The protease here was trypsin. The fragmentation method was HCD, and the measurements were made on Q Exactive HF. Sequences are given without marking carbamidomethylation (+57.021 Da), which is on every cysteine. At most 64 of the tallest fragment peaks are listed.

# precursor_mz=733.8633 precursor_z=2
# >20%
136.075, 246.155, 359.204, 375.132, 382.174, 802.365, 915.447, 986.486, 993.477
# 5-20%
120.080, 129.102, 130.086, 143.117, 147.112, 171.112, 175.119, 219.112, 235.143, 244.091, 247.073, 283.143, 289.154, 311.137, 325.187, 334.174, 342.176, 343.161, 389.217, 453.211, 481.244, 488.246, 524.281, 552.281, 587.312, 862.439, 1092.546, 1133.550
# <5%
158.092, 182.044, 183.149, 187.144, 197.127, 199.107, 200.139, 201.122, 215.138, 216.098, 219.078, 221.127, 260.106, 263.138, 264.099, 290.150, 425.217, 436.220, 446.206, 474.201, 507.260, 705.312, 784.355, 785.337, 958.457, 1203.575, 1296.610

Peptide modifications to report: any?
No.

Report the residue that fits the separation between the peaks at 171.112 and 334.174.
Between the peaks lies a gap of 163.062, matching tyrosine (Y), for which the residue mass is 163.063.

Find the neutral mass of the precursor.
1465.712 Da, where the mass equals 2 times (m/z − 1.00728).

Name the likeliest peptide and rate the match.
{"AVYFAIPTNEDAR": "99%"}

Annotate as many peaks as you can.
802.365  y7
136.075  imm(Y)
246.155  y2
382.174  int YFA
986.486  y9
915.447  y8
175.119  y1
334.174  b3
311.137  int YF
283.143  int YF-CO
1133.550  y10
171.112  b2
120.080  imm(F)
143.117  a2
244.091  int NE
481.244  b4
552.281  b5
524.281  a5
235.143  int VY-CO
219.112  int FA
1296.610  y11
785.337  y7-NH3
263.138  int VY
199.107  int PT
784.355  y7-H2O
158.092  y1-NH3
705.312  y6
216.098  int TN